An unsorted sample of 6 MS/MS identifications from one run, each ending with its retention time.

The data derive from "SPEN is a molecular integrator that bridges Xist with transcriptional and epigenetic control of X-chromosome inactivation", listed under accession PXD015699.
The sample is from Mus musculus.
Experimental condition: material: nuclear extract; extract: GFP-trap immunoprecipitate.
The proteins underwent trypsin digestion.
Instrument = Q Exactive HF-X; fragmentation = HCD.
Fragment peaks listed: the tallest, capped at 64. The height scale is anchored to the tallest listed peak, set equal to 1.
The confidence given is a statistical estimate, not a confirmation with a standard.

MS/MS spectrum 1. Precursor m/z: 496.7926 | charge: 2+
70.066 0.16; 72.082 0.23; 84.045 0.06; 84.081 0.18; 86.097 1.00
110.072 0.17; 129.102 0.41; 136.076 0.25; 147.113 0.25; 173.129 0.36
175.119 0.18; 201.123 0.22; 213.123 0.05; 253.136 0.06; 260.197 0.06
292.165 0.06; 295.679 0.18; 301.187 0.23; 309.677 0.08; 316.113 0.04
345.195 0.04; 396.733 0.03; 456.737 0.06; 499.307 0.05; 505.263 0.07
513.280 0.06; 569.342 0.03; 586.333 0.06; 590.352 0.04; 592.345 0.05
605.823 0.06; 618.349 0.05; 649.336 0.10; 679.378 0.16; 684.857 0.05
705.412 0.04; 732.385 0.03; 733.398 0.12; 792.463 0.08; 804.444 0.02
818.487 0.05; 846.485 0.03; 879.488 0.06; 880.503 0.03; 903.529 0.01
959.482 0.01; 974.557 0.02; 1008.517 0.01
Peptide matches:
* LSLSYKPGK: almost certain
Ion assignments:
70.066 0.16 imm(P); 72.082 0.23 ?; 84.045 0.06 ?; 84.081 0.18 imm(K-NH3); 86.097 1.00 imm(L/I)
110.072 0.17 ?; 129.102 0.41 y1-H2O; 136.076 0.25 imm(Y); 147.113 0.25 y1; 173.129 0.36 a2
175.119 0.18 ?; 201.123 0.22 b2; 213.123 0.05 ?; 253.136 0.06 ?; 260.197 0.06 ?
292.165 0.06 int(YK); 295.679 0.18 ?; 301.187 0.23 y3; 309.677 0.08 ?; 316.113 0.04 ?
345.195 0.04 ?; 396.733 0.03 y7 2+; 456.737 0.06 ?; 499.307 0.05 ?; 505.263 0.07 ?
513.280 0.06 ?; 569.342 0.03 ?; 586.333 0.06 ?; 590.352 0.04 ?; 592.345 0.05 y5
605.823 0.06 ?; 618.349 0.05 ?; 649.336 0.10 ?; 679.378 0.16 y6; 684.857 0.05 ?
705.412 0.04 ?; 732.385 0.03 ?; 733.398 0.12 ?; 792.463 0.08 y7; 804.444 0.02 ?
818.487 0.05 ?; 846.485 0.03 ?; 879.488 0.06 y8; 880.503 0.03 ?; 903.529 0.01 ?
959.482 0.01 ?; 974.557 0.02 ?; 1008.517 0.01 ?
tR = 31.0 min

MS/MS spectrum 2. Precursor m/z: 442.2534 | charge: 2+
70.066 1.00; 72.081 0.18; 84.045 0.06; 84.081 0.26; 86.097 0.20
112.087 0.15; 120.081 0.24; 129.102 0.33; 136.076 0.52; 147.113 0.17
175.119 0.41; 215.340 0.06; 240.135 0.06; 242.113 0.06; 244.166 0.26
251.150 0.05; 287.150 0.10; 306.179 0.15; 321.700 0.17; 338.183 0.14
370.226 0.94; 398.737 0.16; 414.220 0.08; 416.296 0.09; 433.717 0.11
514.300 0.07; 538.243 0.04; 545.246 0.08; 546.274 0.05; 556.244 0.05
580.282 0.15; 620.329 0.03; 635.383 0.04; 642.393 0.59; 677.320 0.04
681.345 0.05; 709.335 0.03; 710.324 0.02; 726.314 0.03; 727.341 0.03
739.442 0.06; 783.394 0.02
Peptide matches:
* SGPPELRK: highly likely
Ion assignments:
70.066 1.00 imm(P); 72.081 0.18 ?; 84.045 0.06 imm(E-H2O); 84.081 0.26 imm(K-NH3); 86.097 0.20 imm(L/I)
112.087 0.15 imm(R-NH3); 120.081 0.24 ?; 129.102 0.33 y1-H2O; 136.076 0.52 ?; 147.113 0.17 y1
175.119 0.41 ?; 215.340 0.06 ?; 240.135 0.06 ?; 242.113 0.06 b3; 244.166 0.26 ?
251.150 0.05 ?; 287.150 0.10 ?; 306.179 0.15 ?; 321.700 0.17 y5 2+; 338.183 0.14 ?
370.226 0.94 y6 2+; 398.737 0.16 y7 2+; 414.220 0.08 ?; 416.296 0.09 y3; 433.717 0.11 ?
514.300 0.07 ?; 538.243 0.04 ?; 545.246 0.08 ?; 546.274 0.05 ?; 556.244 0.05 ?
580.282 0.15 ?; 620.329 0.03 ?; 635.383 0.04 ?; 642.393 0.59 y5; 677.320 0.04 ?
681.345 0.05 ?; 709.335 0.03 ?; 710.324 0.02 ?; 726.314 0.03 ?; 727.341 0.03 ?
739.442 0.06 y6; 783.394 0.02 ?
tR = 21.1 min

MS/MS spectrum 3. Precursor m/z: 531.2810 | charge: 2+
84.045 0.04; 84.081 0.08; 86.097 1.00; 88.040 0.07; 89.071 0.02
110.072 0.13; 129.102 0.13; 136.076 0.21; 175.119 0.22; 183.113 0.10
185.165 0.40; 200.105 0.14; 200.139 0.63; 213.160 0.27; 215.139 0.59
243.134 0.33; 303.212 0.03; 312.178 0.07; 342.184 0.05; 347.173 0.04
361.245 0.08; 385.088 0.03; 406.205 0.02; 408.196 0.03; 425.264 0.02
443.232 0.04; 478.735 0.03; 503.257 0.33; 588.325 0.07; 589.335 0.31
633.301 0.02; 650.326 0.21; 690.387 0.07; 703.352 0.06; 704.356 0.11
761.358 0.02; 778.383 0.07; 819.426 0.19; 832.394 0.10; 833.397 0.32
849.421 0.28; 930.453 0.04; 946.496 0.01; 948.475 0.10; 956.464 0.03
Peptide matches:
* LEETPMLTK: almost certain
Ion assignments:
84.045 0.04 imm(E-H2O); 84.081 0.08 imm(K-NH3); 86.097 1.00 imm(L/I); 88.040 0.07 ?; 89.071 0.02 ?
110.072 0.13 ?; 129.102 0.13 y1-H2O; 136.076 0.21 ?; 175.119 0.22 ?; 183.113 0.10 ?
185.165 0.40 ?; 200.105 0.14 ?; 200.139 0.63 ?; 213.160 0.27 ?; 215.139 0.59 a2
243.134 0.33 b2; 303.212 0.03 ?; 312.178 0.07 ?; 342.184 0.05 int(PML); 347.173 0.04 ?
361.245 0.08 y3; 385.088 0.03 ?; 406.205 0.02 ?; 408.196 0.03 ?; 425.264 0.02 ?
443.232 0.04 int(TPML); 478.735 0.03 ?; 503.257 0.33 ?; 588.325 0.07 ?; 589.335 0.31 y5
633.301 0.02 ?; 650.326 0.21 ?; 690.387 0.07 y6; 703.352 0.06 ?; 704.356 0.11 ?
761.358 0.02 ?; 778.383 0.07 ?; 819.426 0.19 y7; 832.394 0.10 ?; 833.397 0.32 ?
849.421 0.28 ?; 930.453 0.04 y8-H2O; 946.496 0.01 ?; 948.475 0.10 y8; 956.464 0.03 ?
Likely also present: NIEDYIHR (2+), giving y1 175.12, y2 312.18, y3 425.26, y4 588.33, y5 703.35, y6 832.39
tR = 40.1 min

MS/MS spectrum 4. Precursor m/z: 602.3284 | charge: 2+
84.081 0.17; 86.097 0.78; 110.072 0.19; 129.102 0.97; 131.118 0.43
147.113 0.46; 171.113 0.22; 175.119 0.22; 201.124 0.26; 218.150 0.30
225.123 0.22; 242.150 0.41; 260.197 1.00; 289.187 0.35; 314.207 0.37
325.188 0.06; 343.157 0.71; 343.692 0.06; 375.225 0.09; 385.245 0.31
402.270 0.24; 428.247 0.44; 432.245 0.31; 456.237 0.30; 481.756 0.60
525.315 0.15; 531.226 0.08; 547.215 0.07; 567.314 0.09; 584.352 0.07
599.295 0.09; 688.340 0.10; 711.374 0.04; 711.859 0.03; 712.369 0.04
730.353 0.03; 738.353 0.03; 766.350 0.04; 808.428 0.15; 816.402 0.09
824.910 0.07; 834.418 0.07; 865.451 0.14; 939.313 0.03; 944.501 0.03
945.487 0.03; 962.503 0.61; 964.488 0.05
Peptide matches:
* LQPGPADHIGAK: almost certain
Ion assignments:
84.081 0.17 imm(K-NH3); 86.097 0.78 imm(L/I); 110.072 0.19 imm(H); 129.102 0.97 y1-H2O; 131.118 0.43 ?
147.113 0.46 y1; 171.113 0.22 int(IG); 175.119 0.22 ?; 201.124 0.26 y2-NH3; 218.150 0.30 y2
225.123 0.22 b2-NH3; 242.150 0.41 b2; 260.197 1.00 ?; 289.187 0.35 ?; 314.207 0.37 ?
325.188 0.06 ?; 343.157 0.71 ?; 343.692 0.06 ?; 375.225 0.09 ?; 385.245 0.31 ?
402.270 0.24 ?; 428.247 0.44 ?; 432.245 0.31 ?; 456.237 0.30 b9-H2O 2+; 481.756 0.60 y10 2+
525.315 0.15 y5; 531.226 0.08 ?; 547.215 0.07 ?; 567.314 0.09 ?; 584.352 0.07 ?
599.295 0.09 ?; 688.340 0.10 ?; 711.374 0.04 y7; 711.859 0.03 ?; 712.369 0.04 ?
730.353 0.03 ?; 738.353 0.03 ?; 766.350 0.04 ?; 808.428 0.15 y8; 816.402 0.09 b8
824.910 0.07 ?; 834.418 0.07 ?; 865.451 0.14 y9; 939.313 0.03 ?; 944.501 0.03 y10-H2O
945.487 0.03 y10-NH3; 962.503 0.61 y10; 964.488 0.05 ?
tR = 26.6 min

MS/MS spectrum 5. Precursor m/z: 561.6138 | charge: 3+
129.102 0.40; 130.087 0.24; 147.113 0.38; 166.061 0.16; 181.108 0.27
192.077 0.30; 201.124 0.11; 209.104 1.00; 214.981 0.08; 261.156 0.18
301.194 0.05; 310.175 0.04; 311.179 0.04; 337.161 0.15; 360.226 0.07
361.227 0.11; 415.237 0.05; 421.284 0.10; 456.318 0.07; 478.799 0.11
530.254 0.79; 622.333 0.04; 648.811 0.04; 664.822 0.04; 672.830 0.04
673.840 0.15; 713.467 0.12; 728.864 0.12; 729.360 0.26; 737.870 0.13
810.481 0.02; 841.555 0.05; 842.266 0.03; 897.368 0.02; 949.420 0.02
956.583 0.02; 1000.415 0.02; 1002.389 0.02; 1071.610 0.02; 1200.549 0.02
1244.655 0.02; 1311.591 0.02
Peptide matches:
* AHQCGDDDKTRPLVK: almost certain
Ion assignments:
129.102 0.40 y1-H2O; 130.087 0.24 y1-NH3; 147.113 0.38 y1; 166.061 0.16 ?; 181.108 0.27 a2
192.077 0.30 ?; 201.124 0.11 ?; 209.104 1.00 b2; 214.981 0.08 ?; 261.156 0.18 ?
301.194 0.05 ?; 310.175 0.04 ?; 311.179 0.04 ?; 337.161 0.15 b3; 360.226 0.07 ?
361.227 0.11 ?; 415.237 0.05 ?; 421.284 0.10 y7 2+; 456.318 0.07 y4; 478.799 0.11 y8 2+
530.254 0.79 ?; 622.333 0.04 y11 2+; 648.811 0.04 ?; 664.822 0.04 ?; 672.830 0.04 ?
673.840 0.15 y12 2+; 713.467 0.12 y6; 728.864 0.12 y13-H2O 2+; 729.360 0.26 y13-NH3 2+; 737.870 0.13 y13 2+
810.481 0.02 ?; 841.555 0.05 y7; 842.266 0.03 b8; 897.368 0.02 ?; 949.420 0.02 ?
956.583 0.02 y8; 1000.415 0.02 ?; 1002.389 0.02 ?; 1071.610 0.02 y9; 1200.549 0.02 ?
1244.655 0.02 ?; 1311.591 0.02 ?
tR = 18.9 min

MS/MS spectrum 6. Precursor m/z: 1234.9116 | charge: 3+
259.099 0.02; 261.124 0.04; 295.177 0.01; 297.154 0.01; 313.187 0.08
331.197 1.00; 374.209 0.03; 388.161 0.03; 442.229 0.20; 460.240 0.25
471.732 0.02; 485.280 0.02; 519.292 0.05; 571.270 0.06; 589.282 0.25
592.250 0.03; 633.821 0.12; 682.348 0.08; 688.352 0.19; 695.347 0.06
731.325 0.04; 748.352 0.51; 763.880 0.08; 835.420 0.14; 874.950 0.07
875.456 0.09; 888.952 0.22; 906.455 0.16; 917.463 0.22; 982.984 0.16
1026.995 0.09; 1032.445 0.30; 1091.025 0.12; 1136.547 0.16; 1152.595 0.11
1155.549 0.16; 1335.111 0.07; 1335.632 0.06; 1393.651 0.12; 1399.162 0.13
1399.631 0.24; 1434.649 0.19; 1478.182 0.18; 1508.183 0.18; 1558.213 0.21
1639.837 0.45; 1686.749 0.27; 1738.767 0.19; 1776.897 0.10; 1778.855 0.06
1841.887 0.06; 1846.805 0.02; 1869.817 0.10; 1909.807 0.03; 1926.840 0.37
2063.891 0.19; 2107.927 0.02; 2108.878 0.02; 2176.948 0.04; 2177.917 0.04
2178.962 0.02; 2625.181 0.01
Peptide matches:
* NGSFWRPPPLNPYLHGMSEEQETEAFVEEPSK: almost certain
Ion assignments:
259.099 0.02 ?; 261.124 0.04 int(PY); 295.177 0.01 ?; 297.154 0.01 ?; 313.187 0.08 y3-H2O
331.197 1.00 y3; 374.209 0.03 int(PYL); 388.161 0.03 b4-H2O; 442.229 0.20 y4-H2O; 460.240 0.25 y4
471.732 0.02 b8 2+; 485.280 0.02 ?; 519.292 0.05 int(PPPLN); 571.270 0.06 y5-H2O; 589.282 0.25 y5
592.250 0.03 b5; 633.821 0.12 b11 2+; 682.348 0.08 b12 2+; 688.352 0.19 y6; 695.347 0.06 ?
731.325 0.04 b6-NH3; 748.352 0.51 b6; 763.880 0.08 b13 2+; 835.420 0.14 y7; 874.950 0.07 ?
875.456 0.09 ?; 888.952 0.22 b15 2+; 906.455 0.16 y8; 917.463 0.22 b16 2+; 982.984 0.16 b17 2+
1026.995 0.09 ?; 1032.445 0.30 y18 2+; 1091.025 0.12 b19 2+; 1136.547 0.16 y10; 1152.595 0.11 b10
1155.549 0.16 b20 2+; 1335.111 0.07 ?; 1335.632 0.06 ?; 1393.651 0.12 y12; 1399.162 0.13 ?
1399.631 0.24 ?; 1434.649 0.19 b25 2+; 1478.182 0.18 y26 2+; 1508.183 0.18 b26 2+; 1558.213 0.21 ?
1639.837 0.45 b14; 1686.749 0.27 ?; 1738.767 0.19 y15; 1776.897 0.10 b15; 1778.855 0.06 ?
1841.887 0.06 ?; 1846.805 0.02 ?; 1869.817 0.10 y16; 1909.807 0.03 y17-NH3; 1926.840 0.37 y17
2063.891 0.19 y18; 2107.927 0.02 ?; 2108.878 0.02 ?; 2176.948 0.04 ?; 2177.917 0.04 ?
2178.962 0.02 ?; 2625.181 0.01 ?
tR = 73.1 min